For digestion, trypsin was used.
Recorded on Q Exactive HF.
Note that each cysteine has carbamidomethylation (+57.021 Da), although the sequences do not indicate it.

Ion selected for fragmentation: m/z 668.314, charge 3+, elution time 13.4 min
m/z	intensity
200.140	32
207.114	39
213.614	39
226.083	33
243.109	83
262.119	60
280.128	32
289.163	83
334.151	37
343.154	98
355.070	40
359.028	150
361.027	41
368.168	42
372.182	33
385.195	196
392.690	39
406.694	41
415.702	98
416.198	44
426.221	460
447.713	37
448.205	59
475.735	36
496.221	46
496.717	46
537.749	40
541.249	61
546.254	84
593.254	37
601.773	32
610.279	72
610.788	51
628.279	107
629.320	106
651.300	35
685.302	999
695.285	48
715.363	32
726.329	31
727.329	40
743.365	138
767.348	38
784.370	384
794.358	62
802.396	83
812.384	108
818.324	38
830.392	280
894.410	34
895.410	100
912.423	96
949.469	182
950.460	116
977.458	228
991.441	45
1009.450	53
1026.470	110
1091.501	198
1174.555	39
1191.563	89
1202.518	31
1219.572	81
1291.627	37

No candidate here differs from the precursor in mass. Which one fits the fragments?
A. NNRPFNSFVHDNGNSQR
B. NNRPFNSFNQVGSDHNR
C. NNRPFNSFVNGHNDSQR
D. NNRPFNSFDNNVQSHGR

The answer is NNRPFNSFNQVGSDHNR, option B. In terms of matched b and y ions, the counts are 8 for A, 22 for B, 8 for C and 8 for D.

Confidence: very strong
Annotation:
289.163: y2 +NR
426.221: y3 +H
213.614: y3 2+
541.249: y4 +D
628.279: y5 +S
685.302: y6 +G
343.154: y6 2+
784.370: y7 +V
392.690: y7 2+
912.423: y8 +Q
1026.470: y9 +N
385.195: b3 +NNR
629.320: b5 +PF
743.365: b6 +N
372.182: b6 2+
830.392: b7 +S
415.702: b7 2+
977.458: b8 +F
1091.501: b9 +N
546.254: b9 2+
1219.572: b10 +Q
610.279: b10 2+
262.119: y4-H2O 2+
334.151: y6-H2O 2+
767.348: y7-NH3
894.410: y8-H2O
895.410: y8-NH3
447.713: y8-H2O 2+
448.205: y8-NH3 2+
1009.450: y9-NH3
368.168: b3-NH3
726.329: b6-NH3
812.384: b7-H2O
406.694: b7-H2O 2+
601.773: b10-NH3 2+
651.300: b11-NH3 2+
715.363: a6
802.396: a7
949.469: a8
1191.563: a10
243.109: internal NQ
496.221: internal FNSF